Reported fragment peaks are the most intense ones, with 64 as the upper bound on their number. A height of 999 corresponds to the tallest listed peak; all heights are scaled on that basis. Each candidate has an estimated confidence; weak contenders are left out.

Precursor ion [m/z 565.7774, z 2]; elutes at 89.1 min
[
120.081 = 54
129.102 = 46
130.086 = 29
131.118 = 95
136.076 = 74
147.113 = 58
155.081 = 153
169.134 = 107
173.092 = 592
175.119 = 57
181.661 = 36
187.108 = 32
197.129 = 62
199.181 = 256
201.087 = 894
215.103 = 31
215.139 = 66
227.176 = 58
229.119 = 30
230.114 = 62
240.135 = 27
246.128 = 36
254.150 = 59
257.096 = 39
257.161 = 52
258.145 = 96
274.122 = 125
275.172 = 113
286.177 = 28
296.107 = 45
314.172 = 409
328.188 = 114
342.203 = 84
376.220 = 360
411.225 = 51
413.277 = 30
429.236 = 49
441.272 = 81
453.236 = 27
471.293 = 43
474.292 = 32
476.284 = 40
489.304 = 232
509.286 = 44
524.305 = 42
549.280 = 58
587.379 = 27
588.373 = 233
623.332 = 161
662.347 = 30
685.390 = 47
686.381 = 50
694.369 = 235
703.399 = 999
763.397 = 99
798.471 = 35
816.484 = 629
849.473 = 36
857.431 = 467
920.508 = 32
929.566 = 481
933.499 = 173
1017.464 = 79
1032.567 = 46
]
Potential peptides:
  LC(cam)YAGPFFR, very high, 99%
Elemental formula: C54H75N13O12S
Monoisotopic mass: 1129.5379 Da
Mass error: +2.1 ppm
Cleavages seen: 5 of 8
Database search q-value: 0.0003
Protein: Histidine--tRNA ligase (hisS, P9WFV5)
Residues: 108-116
Observed mass: 1129.540 Da
Residues whose order the peaks leave open: G5-F8
Assigned peaks: y(1) at 175.119; y(5) at 623.332; y(6) at 694.369; y(7) at 857.431; y(8) at 1017.464; b(2) at 274.122; y(4)-NH3 at 549.280; a(2) at 246.128; F immonium at 120.081; Y immonium at 136.076
Probable co-eluting peptide: AELIDVLTQK, charge 2, m/z 565.33; its peaks: y(1) at 147.113; b(2) at 201.087; y(2) at 275.172; b(3) at 314.172; y(3) at 376.220; y(4) at 489.304; y(5) at 588.373; y(6) at 703.399; y(7) at 816.484; y(8) at 929.566

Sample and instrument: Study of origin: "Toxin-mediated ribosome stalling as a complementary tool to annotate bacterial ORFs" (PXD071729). The sample under study is from Mycobacterium tuberculosis H37Rv. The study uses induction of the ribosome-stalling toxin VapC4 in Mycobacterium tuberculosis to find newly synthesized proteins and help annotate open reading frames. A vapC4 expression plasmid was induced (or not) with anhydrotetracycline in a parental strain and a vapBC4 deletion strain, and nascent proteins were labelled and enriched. Digested with trypsin. Tandem mass spectra were obtained on Orbitrap Eclipse.